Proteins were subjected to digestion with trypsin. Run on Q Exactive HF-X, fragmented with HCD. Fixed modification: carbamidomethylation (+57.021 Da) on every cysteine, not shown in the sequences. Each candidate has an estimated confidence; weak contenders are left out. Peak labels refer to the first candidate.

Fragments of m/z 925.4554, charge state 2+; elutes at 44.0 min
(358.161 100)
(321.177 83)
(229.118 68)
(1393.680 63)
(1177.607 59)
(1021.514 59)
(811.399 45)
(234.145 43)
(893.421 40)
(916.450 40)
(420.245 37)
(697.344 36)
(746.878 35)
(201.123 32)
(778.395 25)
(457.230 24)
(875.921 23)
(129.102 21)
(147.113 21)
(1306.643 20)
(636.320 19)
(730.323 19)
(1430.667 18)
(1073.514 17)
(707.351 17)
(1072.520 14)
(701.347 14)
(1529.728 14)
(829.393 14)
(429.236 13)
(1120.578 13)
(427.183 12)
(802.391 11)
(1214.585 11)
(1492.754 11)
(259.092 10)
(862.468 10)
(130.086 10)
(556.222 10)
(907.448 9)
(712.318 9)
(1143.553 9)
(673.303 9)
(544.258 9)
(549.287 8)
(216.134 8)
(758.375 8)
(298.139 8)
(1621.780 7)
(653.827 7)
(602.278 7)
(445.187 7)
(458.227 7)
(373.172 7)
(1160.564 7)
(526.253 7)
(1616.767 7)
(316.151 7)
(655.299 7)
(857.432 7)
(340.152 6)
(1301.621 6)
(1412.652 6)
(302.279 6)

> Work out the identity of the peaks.
147.113 -> y1 +K, 234.145 -> y2 +S, 321.177 -> y3 +S, 420.245 -> y4 +V, 549.287 -> y5 +E, 636.320 -> y6 +S, 707.351 -> y7 +A, 778.395 -> y8 +A, 893.421 -> y9 +D, 1021.514 -> y10 +K, 1120.578 -> y11 +V, 1177.607 -> y12 +G, 1306.643 -> y13 +E, 653.827 -> y13^2, 1393.680 -> y14 +S, 697.344 -> y14^2, 1492.754 -> y15 +V, 746.878 -> y15^2, 1621.780 -> y16 +E, 811.399 -> y16^2, 875.921 -> y17^2 +E, 229.118 -> b2 +VE, 358.161 -> b3 +E, 457.230 -> b4 +V, 544.258 -> b5 +S, 673.303 -> b6 +E, 730.323 -> b7 +G, 829.393 -> b8 +V, 1072.520 -> b10 +KD, 1143.553 -> b11 +A, 1214.585 -> b12 +A, 1301.621 -> b13 +S, 1430.667 -> b14 +E, 1529.728 -> b15 +V, 1616.767 -> b16 +S, 129.102 -> y1-H2O, 130.086 -> y1-NH3, 216.134 -> y2-H2O, 802.391 -> y16-H2O^2, 340.152 -> b3-H2O, 526.253 -> b5-H2O, 655.299 -> b6-H2O, 712.318 -> b7-H2O, 1412.652 -> b14-H2O, 201.123 -> a2, 429.236 -> a4, 916.450 -> p-H2O^2, 259.092 -> int EE, 298.139 -> int EVS-H2O, 316.151 -> int EVS, 373.172 -> int VSEG, 1073.514 -> b10 13C

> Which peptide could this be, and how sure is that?
VEEVSEGVKDAASEVSSK (prob. 99%)

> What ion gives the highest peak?
The peak at m/z 358.161 is b3: the first 3 residues (VEE), charge 1+.